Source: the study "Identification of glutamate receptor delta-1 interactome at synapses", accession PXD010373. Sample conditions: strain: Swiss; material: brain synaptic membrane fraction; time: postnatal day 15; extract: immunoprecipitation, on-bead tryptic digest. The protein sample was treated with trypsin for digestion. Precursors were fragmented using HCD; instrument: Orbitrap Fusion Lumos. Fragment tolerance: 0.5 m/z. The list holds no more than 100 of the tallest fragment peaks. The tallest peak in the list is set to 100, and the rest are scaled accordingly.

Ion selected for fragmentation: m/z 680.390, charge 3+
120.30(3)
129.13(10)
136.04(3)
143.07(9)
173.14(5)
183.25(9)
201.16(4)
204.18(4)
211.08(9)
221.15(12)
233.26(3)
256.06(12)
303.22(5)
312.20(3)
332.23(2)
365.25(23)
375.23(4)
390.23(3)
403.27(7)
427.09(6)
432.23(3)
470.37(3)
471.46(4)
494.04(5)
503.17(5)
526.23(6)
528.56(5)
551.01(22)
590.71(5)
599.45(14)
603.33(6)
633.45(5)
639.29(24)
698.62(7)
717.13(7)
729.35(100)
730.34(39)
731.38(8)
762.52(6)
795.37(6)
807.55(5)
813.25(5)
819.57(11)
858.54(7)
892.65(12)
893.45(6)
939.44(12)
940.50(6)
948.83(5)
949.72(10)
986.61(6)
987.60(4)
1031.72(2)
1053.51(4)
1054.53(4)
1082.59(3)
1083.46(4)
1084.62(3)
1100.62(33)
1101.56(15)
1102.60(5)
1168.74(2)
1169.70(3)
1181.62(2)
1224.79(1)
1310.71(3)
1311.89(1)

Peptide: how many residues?
Its length is 19 residues.

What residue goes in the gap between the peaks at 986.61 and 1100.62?
The gap comes to 114.01. The residue that fits is asparagine (N), residue mass 114.04.

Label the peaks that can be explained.
y2 204.18, y3 303.22, y4 432.23, y5 503.17, y7 729.35, y7^2 365.25, y9 939.44, y9^2 470.37, y10 1053.51, y11 1181.62, y14^2 762.52, y16^2 892.65, b2 143.07, b3 256.06, b4 403.27, b8 858.54, b9 986.61, b10 1100.62, b10^2 551.01, b11^2 599.45, b12 1310.71, b10-H2O 1082.59, a4 375.23, y12-NH3^2 or y12-H2O^2 639.29, y7 isotope 730.34, y9 isotope 940.50, b9 isotope 987.60, y10 isotope 1054.53, b10 isotope 1101.56, b12 isotope 1311.89

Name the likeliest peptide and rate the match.
AALFLQTLKNPLPEAEVGK
Reliability: very high

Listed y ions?
y2, y3, y4, y5, y7, y9, y10, y11, y14 and y16.

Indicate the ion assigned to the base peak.
m/z 729.35, ion y7, the last 7 residues (PEAEVGK), charge 1+.

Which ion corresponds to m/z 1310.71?
The ion b12 gives the peak at m/z 1310.71; it corresponds to the first 12 residues (AALFLQTLKNPL), charge 1+.